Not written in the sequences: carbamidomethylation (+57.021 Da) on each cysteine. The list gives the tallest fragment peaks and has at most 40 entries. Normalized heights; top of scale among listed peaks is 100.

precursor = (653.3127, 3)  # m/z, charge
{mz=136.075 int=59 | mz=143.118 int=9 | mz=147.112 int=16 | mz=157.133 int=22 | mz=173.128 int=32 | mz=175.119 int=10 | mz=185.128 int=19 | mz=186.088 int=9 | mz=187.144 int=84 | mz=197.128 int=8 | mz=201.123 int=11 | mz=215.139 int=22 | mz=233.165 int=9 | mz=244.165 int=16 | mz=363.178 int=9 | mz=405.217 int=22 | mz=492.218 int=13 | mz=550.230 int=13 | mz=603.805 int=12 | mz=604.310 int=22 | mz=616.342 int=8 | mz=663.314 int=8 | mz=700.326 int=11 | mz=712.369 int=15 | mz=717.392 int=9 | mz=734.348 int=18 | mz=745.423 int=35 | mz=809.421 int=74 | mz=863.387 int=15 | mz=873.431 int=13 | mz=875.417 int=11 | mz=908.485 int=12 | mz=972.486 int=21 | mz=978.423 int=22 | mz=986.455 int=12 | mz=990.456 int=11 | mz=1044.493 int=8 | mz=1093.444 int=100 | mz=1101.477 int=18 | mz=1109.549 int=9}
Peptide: LAGGSDAQTGQYPYM(ox)AAIK 90%
Mods: oxidation on M15
Formula: C85H132N22O29S
Mass error: -4.5 ppm
Share of listed intensity explained: 41%
Bond coverage: 6 of 18
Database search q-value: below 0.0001
From protein: Peptidase S1 domain-containing protein (100114610, A0A7M7IQW6)
Location: 27-45
Organism: Nasonia vitripennis
Neutral mass: 1956.916 Da
Assignments:
  136.075 imm. Y
  147.112 y1+
  157.133 a2+
  185.128 b2+
  186.088 int AGG
  405.217 y7++
  550.230 int PYM(ox)AA
  663.314 int PYM(ox)AAI
  700.326 b8+
  712.369 y6+
  745.423 y7-CH4SO+
  809.421 y7+
  908.485 y8-CH4SO+
  972.486 y8+
  986.455 b11+

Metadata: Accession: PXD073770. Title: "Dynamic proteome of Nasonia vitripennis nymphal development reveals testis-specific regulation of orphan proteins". In terms of species, the sample is from Nasonia vitripennis. Proteolytic enzyme: trypsin. The instrument was Q Exactive HF.